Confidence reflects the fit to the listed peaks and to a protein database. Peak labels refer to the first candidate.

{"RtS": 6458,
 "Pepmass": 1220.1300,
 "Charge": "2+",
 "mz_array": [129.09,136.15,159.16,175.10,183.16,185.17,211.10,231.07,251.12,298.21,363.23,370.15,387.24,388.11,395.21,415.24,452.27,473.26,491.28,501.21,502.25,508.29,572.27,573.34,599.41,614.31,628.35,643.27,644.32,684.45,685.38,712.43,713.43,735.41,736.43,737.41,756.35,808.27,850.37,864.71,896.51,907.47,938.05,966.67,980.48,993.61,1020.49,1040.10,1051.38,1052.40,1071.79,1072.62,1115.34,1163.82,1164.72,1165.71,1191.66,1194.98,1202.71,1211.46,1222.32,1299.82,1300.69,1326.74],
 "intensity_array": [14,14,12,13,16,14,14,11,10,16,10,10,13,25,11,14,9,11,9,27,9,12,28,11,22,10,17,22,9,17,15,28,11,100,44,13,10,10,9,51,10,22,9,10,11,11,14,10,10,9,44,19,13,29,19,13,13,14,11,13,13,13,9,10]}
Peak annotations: [(175.10, "y1"), (183.16, "a2"), (211.10, "b2"), (298.21, "b3"), (363.23, "y3"), (395.21, "b4"), (473.26, "y4-18"), (491.28, "y4"), (508.29, "b5"), (684.45, "a7"), (712.43, "b7"), (713.43, "b7 isotope"), (735.41, "y6"), (736.43, "y6 isotope"), (850.37, "y7"), (864.71, "y16^2+"), (896.51, "b9"), (907.47, "y8"), (938.05, "y17^2+"), (966.67, "y18^2+"), (1020.49, "y9"), (1071.79, "y20^2+"), (1115.34, "y21^2+"), (1163.82, "y22^2+")]
Shortlist:
1) IPSPIGFPSGPQQLLGDPFQGMR | 99%
Molecular formula: C111H171N29O31S; Theoretical neutral mass: 2438.2417 Da; Precursor mass error: +1.6 ppm; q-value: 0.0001; From protein: Eukaryotic translation initiation factor 4E transporter (Eif4enif1, Q9EST3); Location: 584-606; Species: Mus musculus; Measured neutral mass: 2438.245 Da; Order taken from the database: P8-S9, G10-L14, P18-F19, G21-M22

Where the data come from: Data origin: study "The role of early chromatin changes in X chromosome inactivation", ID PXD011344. Sample: Mus musculus. Conditions of this sample: strain: TX1072 female embryonic stem cell line or derived clone; material: embryonic stem cell nuclear extract; extract: anti-FLAG immunoprecipitation, on-bead digest. Proteins were cut into peptides with trypsin. MS2 spectra: HCD, acquired on Orbitrap Fusion. The fragment scans are low resolution (about ±0.5 m/z).